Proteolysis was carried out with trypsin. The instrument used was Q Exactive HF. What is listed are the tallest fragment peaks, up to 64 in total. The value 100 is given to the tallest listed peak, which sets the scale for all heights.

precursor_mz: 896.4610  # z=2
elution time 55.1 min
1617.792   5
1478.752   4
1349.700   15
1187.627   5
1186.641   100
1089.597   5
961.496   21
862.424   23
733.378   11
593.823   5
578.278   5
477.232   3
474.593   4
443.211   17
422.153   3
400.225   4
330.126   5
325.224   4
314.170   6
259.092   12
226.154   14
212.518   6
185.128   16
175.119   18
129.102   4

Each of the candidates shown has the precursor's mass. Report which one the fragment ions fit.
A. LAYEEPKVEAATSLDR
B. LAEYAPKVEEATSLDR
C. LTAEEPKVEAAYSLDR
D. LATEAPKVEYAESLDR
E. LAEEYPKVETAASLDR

Answer E: LAEEYPKVETAASLDR.

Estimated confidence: confident
Peaks accounted for: {"1186.641": "y11", "862.424": "y8", "961.496": "y9", "175.119": "y1", "443.211": "b4", "185.128": "b2", "1349.700": "y12", "226.154": "internal-PK", "259.092": "internal-EE", "733.378": "y7", "314.170": "b3", "593.823": "y11++", "1089.597": "y10", "330.126": "internal-AEE", "1617.792": "b15", "1478.752": "y13", "325.224": "internal-PKV", "422.153": "internal-EEY"}